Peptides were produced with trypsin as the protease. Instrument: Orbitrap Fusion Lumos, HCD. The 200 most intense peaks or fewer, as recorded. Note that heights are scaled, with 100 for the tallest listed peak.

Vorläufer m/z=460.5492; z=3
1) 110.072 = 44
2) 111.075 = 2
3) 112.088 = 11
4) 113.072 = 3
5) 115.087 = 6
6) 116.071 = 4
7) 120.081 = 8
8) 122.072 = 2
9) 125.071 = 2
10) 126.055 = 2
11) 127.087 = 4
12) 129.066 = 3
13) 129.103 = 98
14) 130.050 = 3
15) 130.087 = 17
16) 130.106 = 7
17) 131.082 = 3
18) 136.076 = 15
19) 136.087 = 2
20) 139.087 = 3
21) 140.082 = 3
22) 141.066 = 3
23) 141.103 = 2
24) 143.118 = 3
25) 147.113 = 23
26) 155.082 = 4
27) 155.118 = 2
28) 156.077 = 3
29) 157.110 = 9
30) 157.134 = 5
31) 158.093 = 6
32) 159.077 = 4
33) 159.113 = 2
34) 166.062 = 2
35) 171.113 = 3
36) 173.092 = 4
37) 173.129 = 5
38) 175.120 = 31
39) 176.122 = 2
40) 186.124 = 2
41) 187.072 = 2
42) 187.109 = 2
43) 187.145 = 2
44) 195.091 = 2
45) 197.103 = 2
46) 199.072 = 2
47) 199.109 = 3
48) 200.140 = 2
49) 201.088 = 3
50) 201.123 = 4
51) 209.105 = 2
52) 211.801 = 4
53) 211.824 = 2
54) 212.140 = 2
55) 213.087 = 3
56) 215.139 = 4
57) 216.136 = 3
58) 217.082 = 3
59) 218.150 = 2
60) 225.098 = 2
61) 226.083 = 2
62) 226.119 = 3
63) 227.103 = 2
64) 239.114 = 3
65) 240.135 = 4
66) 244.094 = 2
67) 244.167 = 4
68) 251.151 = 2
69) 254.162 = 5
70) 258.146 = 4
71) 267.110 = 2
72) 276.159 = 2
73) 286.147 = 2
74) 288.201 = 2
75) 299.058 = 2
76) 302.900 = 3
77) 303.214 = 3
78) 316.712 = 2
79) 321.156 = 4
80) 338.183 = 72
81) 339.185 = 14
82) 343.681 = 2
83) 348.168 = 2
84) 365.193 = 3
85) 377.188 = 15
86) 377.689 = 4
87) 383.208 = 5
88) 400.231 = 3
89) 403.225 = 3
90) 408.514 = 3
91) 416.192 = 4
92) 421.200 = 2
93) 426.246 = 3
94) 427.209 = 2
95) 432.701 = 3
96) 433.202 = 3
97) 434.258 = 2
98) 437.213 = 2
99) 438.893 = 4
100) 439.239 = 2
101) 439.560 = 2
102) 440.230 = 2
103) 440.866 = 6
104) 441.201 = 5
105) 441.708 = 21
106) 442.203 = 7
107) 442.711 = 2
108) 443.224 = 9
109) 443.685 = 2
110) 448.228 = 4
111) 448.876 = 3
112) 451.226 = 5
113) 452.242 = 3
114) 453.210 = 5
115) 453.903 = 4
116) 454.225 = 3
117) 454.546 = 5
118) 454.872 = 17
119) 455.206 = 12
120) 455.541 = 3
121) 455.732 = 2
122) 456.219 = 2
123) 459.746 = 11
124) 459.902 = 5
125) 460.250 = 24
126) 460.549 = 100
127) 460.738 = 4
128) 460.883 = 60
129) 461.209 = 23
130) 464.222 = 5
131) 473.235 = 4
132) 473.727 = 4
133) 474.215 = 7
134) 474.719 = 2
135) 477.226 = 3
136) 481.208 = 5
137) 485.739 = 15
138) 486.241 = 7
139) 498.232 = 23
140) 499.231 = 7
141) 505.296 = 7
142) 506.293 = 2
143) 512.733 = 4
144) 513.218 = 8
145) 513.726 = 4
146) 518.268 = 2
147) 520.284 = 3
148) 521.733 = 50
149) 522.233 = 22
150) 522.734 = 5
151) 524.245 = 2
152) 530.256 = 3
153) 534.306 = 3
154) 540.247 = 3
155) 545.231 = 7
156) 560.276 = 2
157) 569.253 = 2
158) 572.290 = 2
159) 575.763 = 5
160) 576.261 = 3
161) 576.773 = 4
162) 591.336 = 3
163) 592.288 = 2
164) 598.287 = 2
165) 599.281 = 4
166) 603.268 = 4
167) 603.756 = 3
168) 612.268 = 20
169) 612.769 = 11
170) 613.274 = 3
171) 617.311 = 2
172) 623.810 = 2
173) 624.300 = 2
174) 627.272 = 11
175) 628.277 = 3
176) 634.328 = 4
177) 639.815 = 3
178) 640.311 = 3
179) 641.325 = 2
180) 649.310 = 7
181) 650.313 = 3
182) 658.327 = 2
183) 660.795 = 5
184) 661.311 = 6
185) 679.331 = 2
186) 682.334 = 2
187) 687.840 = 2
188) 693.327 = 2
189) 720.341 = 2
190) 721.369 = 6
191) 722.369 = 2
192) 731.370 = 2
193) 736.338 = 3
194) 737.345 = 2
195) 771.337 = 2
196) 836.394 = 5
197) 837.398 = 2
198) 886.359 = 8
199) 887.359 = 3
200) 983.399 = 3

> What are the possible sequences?
RPEDESGRDYR
Confidence in the match: 0.99

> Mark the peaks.
175.120 y1 | 338.183 y2 | 453.210 y3 | 377.188 y6^2 | 441.708 y7^2 | 612.268 y10^2 | 408.514 y10^3 | 254.162 b2 | 383.208 b3 | 498.232 b4 | 627.272 b5 | 771.337 b7 | 464.222 b8^2 | 521.733 b9^2 | 603.268 b10^2 | 157.110 y1-18 | 158.093 y1-17 | 321.156 y2-17 | 592.288 y4-17 | 649.310 y5-17 | 736.338 y6-17 | 432.701 y7-18^2 | 603.756 y10-17^2 | 365.193 b3-18 | 481.208 b4-17 | 512.733 b9-18^2 | 513.218 b9-17^2 | 599.281 a5 | 454.546 p-18^3 | 454.872 p-17^3 | 460.549 p^3 | 199.072 ES-18 internal | 199.109 PE-28 internal | 217.082 ES internal | 227.103 PE internal | 416.192 SGRD internal | 112.088 immonium R-17 | 136.076 immonium Y | 176.122 y1+i | 339.185 y2+i | 377.689 y6^2+i | 433.202 y7-18^2+i | 455.206 p-17^3+i | 455.541 p-17^3+2i | 460.883 p^3+i | 499.231 b4+i | 522.233 b9^2+i | 522.734 b9^2+2i | 612.769 y10^2+i | 613.274 y10^2+2i | 628.277 b5+i | 650.313 y5-17+i | 737.345 y6-17+i
Another precursor seems to contribute: VKADQDSEAMKR, 3+, precursor 459.90. Ions: 303.214 y2 | 434.258 y3 | 505.296 y4 | 721.369 y6 | 836.394 y7